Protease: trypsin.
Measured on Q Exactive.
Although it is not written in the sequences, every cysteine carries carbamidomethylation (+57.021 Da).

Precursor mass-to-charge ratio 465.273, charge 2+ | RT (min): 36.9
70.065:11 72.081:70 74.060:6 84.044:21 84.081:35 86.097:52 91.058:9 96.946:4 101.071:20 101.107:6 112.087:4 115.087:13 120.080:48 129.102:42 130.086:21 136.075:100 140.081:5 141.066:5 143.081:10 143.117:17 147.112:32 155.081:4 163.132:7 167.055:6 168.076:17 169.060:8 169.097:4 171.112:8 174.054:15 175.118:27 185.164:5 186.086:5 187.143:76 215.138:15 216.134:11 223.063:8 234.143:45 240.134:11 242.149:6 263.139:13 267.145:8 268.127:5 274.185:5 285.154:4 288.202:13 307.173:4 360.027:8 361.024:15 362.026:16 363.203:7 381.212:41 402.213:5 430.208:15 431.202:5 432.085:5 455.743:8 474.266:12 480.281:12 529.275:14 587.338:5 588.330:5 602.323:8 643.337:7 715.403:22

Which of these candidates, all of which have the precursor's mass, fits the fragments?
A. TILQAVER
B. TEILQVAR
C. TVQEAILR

Best fit: A

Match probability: 95%
Peak identities:
* 187.143 = a2
* 72.081 = immonium V
* 86.097 = immonium L/I
* 175.118 = y1
* 715.403 = y6
* 84.044 = immonium E-H2O
* 101.071 = immonium Q
* 215.138 = b2
* 474.266 = y4
* 602.323 = y5
* 74.060 = a1
* 112.087 = immonium R-NH3